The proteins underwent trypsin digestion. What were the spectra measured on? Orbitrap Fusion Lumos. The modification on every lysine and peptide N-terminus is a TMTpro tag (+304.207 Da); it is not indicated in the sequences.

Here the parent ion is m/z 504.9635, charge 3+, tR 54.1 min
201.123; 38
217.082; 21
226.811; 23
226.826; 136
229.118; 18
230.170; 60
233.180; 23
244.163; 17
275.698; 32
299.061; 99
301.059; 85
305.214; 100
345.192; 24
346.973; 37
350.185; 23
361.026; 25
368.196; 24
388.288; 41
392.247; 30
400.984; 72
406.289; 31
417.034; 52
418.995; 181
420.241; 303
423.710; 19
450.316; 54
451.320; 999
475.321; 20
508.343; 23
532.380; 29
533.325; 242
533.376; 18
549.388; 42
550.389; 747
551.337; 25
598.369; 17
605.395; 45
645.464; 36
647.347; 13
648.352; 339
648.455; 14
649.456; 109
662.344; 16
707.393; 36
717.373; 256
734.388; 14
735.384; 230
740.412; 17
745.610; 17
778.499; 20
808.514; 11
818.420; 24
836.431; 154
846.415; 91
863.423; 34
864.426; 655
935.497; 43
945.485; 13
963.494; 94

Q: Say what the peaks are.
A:
ion	m/z
y1 +K	451.320
y2 +V	550.389
y2(2+)	275.698
y3 +V	649.456
y4 +E	778.499
b1 +D	420.241
b2 +L	533.325
b3 +N[Deamidated]	648.352
b4 +S	735.384
b5 +E	864.426
b6 +V	963.494
y2-18	532.380
b4-18	717.373
b5-18	846.415
b6-18	945.485
a1	392.247
a4	707.393
a5	836.431
a6	935.497
int(LN[Deamidated]-28)	201.123
int(SE)	217.082
int(LN[Deamidated])	229.118
intact tag	305.214

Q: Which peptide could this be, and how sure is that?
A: DLN[Deamidated]SEVVK (prob. 0.99)